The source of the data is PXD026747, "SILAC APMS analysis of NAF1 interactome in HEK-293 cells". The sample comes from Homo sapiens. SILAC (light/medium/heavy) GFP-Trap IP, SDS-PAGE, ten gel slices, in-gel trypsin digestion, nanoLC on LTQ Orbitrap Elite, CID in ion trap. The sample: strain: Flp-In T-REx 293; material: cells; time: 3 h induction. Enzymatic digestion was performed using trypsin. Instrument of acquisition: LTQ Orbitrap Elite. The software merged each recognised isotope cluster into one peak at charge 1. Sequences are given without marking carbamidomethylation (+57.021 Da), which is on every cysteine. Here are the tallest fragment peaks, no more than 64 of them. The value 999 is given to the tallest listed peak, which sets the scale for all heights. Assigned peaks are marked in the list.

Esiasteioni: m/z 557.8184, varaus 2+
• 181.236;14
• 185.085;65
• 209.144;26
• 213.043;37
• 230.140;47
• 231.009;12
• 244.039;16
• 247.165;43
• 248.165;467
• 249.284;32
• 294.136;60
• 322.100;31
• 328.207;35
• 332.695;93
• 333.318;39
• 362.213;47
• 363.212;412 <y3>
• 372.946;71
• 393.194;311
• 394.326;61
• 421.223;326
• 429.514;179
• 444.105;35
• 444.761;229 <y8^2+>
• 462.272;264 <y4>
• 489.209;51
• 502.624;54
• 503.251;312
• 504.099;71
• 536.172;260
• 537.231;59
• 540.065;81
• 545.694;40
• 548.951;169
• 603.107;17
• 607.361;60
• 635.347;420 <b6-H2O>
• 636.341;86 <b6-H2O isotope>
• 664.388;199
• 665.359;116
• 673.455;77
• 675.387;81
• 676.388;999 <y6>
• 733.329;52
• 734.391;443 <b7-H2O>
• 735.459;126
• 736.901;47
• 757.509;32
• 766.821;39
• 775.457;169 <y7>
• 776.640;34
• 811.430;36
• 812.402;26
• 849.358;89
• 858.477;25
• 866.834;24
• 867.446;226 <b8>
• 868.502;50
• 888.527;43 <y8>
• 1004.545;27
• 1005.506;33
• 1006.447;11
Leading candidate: EPLVDVVDPK(+4.03) 0.99
Mods: a SILAC label on K10; Backbone bonds with an ion: 6 of 9; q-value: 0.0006; Taxon: Homo sapiens; Observed mass: 1113.622 Da; Residues whose order the peaks leave open: E1-P2, D5-V6, P9-K10